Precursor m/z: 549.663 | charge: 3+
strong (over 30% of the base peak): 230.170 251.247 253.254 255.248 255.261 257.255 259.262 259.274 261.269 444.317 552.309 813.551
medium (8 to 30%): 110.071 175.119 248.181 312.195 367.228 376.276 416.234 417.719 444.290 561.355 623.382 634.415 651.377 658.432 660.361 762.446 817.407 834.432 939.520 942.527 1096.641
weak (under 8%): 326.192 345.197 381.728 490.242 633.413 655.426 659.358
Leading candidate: (tmt)-DAFRDPALK(tmt)R - 0.90
Cleavages seen: 4 of 9
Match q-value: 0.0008
Species: Mytilus galloprovincialis
Measured neutral mass: 1645.967 Da
Residues the ladder does not order: F3-D5, P6-K9
Peak identities: 230.170 cleaved tag; 813.551 y5; 817.407 b5-NH3; 175.119 y1; 834.432 b5; 417.719 b5^2; 416.234 b2; 345.197 b1

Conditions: The origin of the sample is Mytilus galloprovincialis. Conditions of this sample: material: oocytes; multiplexed conditions: seawater control, DMSO 1.5 M, ethylene glycol 1.5 M, each cryoprotectant with flash freezing or monitored slow freezing; fraction: 6. Protease used: trypsin. MS/MS acquired on LTQ Orbitrap Elite.